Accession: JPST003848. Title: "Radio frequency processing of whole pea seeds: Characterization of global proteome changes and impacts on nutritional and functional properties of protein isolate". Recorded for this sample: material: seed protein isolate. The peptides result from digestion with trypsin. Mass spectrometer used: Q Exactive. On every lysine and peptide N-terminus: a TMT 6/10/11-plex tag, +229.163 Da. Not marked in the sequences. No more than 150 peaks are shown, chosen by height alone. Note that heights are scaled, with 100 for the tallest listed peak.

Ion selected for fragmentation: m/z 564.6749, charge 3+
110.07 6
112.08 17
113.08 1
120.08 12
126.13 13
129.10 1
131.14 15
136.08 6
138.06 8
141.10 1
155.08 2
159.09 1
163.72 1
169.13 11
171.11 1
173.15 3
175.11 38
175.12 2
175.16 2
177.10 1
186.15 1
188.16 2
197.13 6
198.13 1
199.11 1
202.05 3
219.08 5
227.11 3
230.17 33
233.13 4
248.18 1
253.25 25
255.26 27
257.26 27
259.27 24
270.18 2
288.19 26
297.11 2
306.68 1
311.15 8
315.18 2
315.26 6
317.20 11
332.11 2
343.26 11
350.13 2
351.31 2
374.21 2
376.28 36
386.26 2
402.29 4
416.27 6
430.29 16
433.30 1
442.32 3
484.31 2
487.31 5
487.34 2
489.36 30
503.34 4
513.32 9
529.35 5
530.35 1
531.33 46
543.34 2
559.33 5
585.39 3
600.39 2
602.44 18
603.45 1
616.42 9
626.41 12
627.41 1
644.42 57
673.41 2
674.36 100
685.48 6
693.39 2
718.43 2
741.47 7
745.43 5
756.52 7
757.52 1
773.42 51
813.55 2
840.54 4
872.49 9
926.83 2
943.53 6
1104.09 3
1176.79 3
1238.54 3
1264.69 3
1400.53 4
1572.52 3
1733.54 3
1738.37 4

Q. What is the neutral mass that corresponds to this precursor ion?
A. By the relation M = (m/z − 1.00728) × 3, M is 1691.003 Da.

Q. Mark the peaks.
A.
y1 +K: 376.28
y2 +L: 489.36
y3 +L: 602.44
b1 +I: 343.26
b2 +S: 430.29
b3 +E: 559.33
b4 +D: 674.36
b5 +V: 773.42
b6 +V: 872.49
b7 +A: 943.53
y4-CH4SO: 685.48
y5-CH4SO: 756.52
a1: 315.26
a2: 402.29
a3: 531.33
a5: 745.43
precursor-CH4SO+++: 543.34
internal-VVA: 270.18
internal-SED: 332.11
internal-M[+15.9949]LL: 374.21
cleaved tag: 230.17
tag reporter: 126.13
tag reporter: 131.14
y3 M+1: 603.45
y5-CH4SO M+1: 757.52

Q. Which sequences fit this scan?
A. ISEDVVAM[+15.9949]LLK (firm, 99%)

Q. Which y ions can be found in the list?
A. y1, y2 and y3.